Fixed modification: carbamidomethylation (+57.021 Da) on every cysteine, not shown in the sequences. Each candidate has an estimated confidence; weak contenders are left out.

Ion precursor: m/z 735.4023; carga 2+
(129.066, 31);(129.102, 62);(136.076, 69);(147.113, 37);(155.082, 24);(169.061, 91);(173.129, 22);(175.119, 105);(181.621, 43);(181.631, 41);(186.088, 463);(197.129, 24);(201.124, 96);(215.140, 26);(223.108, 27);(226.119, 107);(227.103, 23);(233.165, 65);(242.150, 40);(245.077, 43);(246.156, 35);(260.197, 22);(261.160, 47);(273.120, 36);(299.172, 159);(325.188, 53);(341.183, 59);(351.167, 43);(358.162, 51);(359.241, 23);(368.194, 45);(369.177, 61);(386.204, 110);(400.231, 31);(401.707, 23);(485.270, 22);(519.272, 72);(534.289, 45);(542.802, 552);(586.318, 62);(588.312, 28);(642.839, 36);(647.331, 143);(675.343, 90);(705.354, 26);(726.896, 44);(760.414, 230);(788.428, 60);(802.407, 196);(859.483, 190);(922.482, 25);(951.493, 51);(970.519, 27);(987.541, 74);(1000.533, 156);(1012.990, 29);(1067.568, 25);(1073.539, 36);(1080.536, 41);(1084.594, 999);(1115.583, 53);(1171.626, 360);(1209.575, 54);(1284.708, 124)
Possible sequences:
1) GQLSPQVLQCLAR, probability 99%
Mods: only the fixed ones
Formula: C62H108N20O19S
Monoisotopic mass: 1468.7820 Da
Precursor error: +5.4 ppm
Share of listed intensity explained: 71%
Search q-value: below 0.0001
Assignments: 169.061 = b2-NH3, 173.129 = int LS-CO, 175.119 = y1, 186.088 = b2, 201.124 = int LS, 226.119 = int PQ, 242.150 = int QL, 246.156 = y2, 299.172 = b3, 325.188 = int PQV, 359.241 = y3, 368.194 = b4-H2O, 369.177 = b4-NH3, 386.204 = b4, 519.272 = y4, 534.289 = y9-NH3²⁺, 542.802 = y9²⁺, 586.318 = y10²⁺, 647.331 = y5, 760.414 = y6, 859.483 = y7, 970.519 = y8-NH3, 987.541 = y8, 1067.568 = y9-NH3, 1084.594 = y9, 1171.626 = y10, 1284.708 = y11

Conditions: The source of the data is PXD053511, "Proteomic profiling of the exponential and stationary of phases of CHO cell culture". The sample originates from Cricetulus griseus. The sample was digested using trypsin. Precursors were fragmented using HCD; instrument: Orbitrap Eclipse.